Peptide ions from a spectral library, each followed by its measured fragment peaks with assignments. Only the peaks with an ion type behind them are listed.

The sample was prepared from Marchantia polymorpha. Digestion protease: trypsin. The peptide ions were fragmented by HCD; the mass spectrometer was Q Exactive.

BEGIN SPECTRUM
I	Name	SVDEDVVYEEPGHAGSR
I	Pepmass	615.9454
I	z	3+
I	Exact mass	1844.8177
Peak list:
102.056 0.04 [imm. E]
110.072 0.05 [imm. H]
136.076 0.12 [imm. Y]
159.113 1.00 [a2]
175.119 0.05 [y1]
187.108 0.36 [b2]
215.103 0.09 [internal VD]
217.083 0.04 [internal DE-CO]
235.144 0.08 [internal VY-CO]
245.077 0.15 [internal DE]
263.139 0.06 [internal VY]
265.119 0.04 [internal YE-CO]
292.141 0.04 [internal PGH]
293.112 0.06 [internal YE]
302.134 0.09 [b3]
314.173 0.04 [internal DVV]
319.172 0.04 [y3]
341.175 0.08 [y7++]
344.144 0.05 [internal VDE]
360.104 0.33 [internal DED]
390.210 0.07 [y4]
392.182 0.03 [internal VYE]
396.692 0.06 [y8-H2O++]
422.156 0.03 [internal YEE]
431.179 0.07 [b4]
459.173 0.17 [internal VDED]
470.218 0.03 [y9++]
528.193 0.04 [b5-H2O]
551.750 0.11 [y10++]
601.284 0.10 [y11++]
681.344 0.43 [y7]
810.388 0.13 [y8]
830.362 0.04 [y15++]
939.428 0.15 [y9]
1102.493 0.22 [y10]
1201.564 0.09 [y11]
END SPECTRUM
Reliability: very strong, 99%